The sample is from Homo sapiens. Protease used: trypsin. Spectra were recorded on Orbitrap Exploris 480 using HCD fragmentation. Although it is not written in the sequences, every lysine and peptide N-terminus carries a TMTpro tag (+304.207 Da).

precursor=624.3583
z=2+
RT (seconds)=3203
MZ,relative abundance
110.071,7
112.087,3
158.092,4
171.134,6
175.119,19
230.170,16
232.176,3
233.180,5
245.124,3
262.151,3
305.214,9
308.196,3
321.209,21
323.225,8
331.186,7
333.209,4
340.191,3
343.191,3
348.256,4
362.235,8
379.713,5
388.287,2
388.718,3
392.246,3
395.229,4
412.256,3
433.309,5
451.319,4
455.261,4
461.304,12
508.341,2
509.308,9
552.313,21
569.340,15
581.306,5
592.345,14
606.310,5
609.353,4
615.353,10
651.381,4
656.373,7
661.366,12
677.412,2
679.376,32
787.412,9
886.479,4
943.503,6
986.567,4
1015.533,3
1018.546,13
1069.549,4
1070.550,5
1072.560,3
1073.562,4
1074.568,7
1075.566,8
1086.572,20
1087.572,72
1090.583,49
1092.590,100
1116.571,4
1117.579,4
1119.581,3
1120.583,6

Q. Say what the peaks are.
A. 175.12: y1, 262.15: y2, 569.34: y5, 656.37: y6, 787.41: y7, 886.48: y8, 362.24: b1, 461.30: b2, 592.35: b3, 679.38: b4, 986.57: b7, 158.09: y1-NH3, 245.12: y2-NH3, 455.26: y4-NH3, 552.31: y5-NH3, 661.37: b4-H2O, 433.31: a2, 651.38: a4, 615.35: parent-H2O^2, 308.20: PPL internal, 395.23: SPPL internal, 112.09: immonium R-NH3, 305.21: whole tag

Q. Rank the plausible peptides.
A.
- GVMSPPLSR (99%)

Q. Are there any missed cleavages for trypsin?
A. No site was missed.

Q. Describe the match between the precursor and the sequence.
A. Error in ppm: -0.6 (calculated m/z 624.3587).